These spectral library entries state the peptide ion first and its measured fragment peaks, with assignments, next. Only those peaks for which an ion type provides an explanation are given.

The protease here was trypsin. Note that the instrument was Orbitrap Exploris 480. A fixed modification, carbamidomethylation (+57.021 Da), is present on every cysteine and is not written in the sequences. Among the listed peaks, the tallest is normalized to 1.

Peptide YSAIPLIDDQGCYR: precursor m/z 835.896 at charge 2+
```text
136.076 (I=0.06) = imm Y
175.119 (I=0.04) = y1
183.149 (I=0.05) = int IP-CO
211.144 (I=0.04) = int IP
233.092 (I=0.11) = b2-H2O
251.103 (I=0.03) = b2
304.129 (I=0.27) = b3-H2O
322.140 (I=0.10) = b3
555.235 (I=0.02) = y4
683.293 (I=0.10) = y5
702.340 (I=0.03) = y12-NH3^2
798.319 (I=0.08) = y6
913.346 (I=0.10) = y7
1026.429 (I=0.13) = y8
1139.513 (I=0.06) = y9
1236.567 (I=1.00) = y10
1420.701 (I=0.02) = y12
```
P(correct): 0.99